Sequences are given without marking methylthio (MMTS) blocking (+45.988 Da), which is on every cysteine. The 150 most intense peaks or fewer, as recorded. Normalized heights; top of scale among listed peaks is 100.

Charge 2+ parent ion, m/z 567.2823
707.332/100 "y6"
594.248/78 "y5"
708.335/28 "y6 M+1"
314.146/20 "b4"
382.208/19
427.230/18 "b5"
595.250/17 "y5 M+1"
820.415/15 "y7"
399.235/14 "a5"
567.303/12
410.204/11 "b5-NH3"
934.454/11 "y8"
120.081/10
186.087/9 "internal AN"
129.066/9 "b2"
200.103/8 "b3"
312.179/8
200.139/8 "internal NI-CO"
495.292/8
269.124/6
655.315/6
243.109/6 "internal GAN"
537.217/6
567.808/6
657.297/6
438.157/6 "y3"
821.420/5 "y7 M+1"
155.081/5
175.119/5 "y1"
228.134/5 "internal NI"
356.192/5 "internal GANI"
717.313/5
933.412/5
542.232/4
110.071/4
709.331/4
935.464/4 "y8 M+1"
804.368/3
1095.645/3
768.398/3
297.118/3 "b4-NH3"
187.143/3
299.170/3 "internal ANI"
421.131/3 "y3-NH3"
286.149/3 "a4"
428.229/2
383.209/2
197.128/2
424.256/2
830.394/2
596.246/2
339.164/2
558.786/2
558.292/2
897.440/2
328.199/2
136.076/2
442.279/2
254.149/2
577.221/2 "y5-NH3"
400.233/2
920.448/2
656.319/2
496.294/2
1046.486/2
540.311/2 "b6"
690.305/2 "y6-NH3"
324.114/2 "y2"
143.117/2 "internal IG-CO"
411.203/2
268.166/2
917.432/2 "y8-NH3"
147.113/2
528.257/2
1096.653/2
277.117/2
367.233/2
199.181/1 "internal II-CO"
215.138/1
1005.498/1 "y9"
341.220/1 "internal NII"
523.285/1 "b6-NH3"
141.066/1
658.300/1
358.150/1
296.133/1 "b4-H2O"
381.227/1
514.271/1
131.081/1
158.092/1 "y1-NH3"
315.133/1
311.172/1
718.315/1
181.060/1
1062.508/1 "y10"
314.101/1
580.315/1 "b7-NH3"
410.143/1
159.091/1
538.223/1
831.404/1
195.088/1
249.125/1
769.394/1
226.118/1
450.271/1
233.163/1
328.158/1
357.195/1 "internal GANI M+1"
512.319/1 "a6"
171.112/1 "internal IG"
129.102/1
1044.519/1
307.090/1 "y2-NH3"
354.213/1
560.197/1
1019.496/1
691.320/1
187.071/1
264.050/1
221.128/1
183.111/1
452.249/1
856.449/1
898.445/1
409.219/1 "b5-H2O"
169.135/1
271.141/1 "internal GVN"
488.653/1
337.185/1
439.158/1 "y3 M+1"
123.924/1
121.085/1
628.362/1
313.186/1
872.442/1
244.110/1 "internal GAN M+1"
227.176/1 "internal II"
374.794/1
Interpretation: AGANIIGVNCR
Posterior probability: 99%
Modifications: only the fixed ones; Chemical formula: C45H80N16O14S2; Monoisotopic mass: 1132.5481 Da; Precursor mass error: +1.7 ppm; Matched intensity: 65%; Backbone bonds with an ion: 9 of 10; Protein: S-methylmethionine--homocysteine S-methyltransferase BHMT2 (Bhmt2, Q68FT5); Position in protein: 199-209; Species: Rattus norvegicus; Measured neutral mass: 1132.550 Da; Order not fixed by the main ion series: G7-V8

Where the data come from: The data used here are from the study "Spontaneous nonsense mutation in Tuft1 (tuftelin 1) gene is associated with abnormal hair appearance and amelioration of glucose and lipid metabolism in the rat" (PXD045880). This sample is of Rattus norvegicus origin. Liver powder solubilised in 1% SDS, reduced with TCEP, alkylated with MMTS, SP4 cleanup, Lys-C/trypsin digestion, C18 desalting; 50 cm C18 nanoLC, 120 min gradient, Orbitrap Exploris 480 DDA with FAIMS (-40/-60 V). Experimental condition: strain: BXH6 recombinant inbred; material: liver; genotype: Tuft1 nonsense mutant. The peptides result from digestion with trypsin. Fragmentation: HCD; instrument: Orbitrap Exploris 480.